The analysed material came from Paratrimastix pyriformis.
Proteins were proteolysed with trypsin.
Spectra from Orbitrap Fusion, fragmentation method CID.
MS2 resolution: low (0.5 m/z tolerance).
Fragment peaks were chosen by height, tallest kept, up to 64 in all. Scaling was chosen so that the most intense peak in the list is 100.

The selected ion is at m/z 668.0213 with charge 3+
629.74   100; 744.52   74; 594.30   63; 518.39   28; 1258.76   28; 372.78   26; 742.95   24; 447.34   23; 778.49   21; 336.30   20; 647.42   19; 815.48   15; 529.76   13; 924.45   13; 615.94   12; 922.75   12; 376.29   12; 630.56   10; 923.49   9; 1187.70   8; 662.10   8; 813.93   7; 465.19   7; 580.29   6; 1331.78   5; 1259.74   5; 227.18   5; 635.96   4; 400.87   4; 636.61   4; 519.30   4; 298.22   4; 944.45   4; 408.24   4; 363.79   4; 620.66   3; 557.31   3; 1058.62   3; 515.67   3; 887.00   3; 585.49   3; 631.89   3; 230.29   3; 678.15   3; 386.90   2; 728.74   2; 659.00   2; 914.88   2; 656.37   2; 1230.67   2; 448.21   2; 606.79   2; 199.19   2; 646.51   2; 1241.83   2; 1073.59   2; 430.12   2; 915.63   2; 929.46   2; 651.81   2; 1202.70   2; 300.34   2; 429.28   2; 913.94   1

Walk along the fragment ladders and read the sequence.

The precursor at m/z 668.0213 with charge 3+ has a neutral mass of 2001.042 Da.

y ladder, starting at 19.018 for water plus a proton, read from the C-terminus:
y1 376.29: +357.27 = K(+229.16)
y2 447.34: +71.05 = A
y3 518.39: +71.05 = A
y4 647.42: +129.03 = E
y5 744.52: +97.10 = P
y6 815.48: +70.96 = A
y7 944.45: +128.97 = E
y8 1073.59: +129.14 = E
y9 1202.70: +129.11 = E
y10 1331.78: +129.08 = E
From: last y ion; to: whole peptide (MH+); difference: 670.27 = an unresolved gap

b ions read from the N-terminal end; the starting point is a proton (1.007):
b ion 1058.62: +1057.61 = an unresolved gap
b ion 1187.70: +129.08 = E
b ion 1258.76: +71.06 = A

Result: [670.27]EEEEAPEAAK(+229.16), incomplete where a mass is shown.

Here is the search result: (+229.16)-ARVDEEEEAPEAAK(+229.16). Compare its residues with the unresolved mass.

670.27: (+229.16)-ARVD, 670.397 by calculation
The peptide's calculated mass is 2001.042 Da.

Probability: 99%
Peak assignments: b4++ at 336.30, y5++ at 372.78, y1 at 376.29, b5++ at 400.87, y6++ at 408.24, y2 at 447.34, y2 isotope at 448.21, b6++ at 465.19, y3 at 518.39, y3 isotope at 519.30, b7++ at 529.76, b8-H2O++ at 585.49, b8++ at 594.30, b9++ at 629.74, y4 at 647.42, precursor-H2O+++ at 662.10, b11++ at 742.95, y5 at 744.52, b12++ at 778.49, b13++ at 813.93, y6 at 815.48, y7 at 944.45, b7 at 1058.62, y8 at 1073.59, b8 at 1187.70, y9 at 1202.70, b9 at 1258.76, b9 isotope at 1259.74, y10 at 1331.78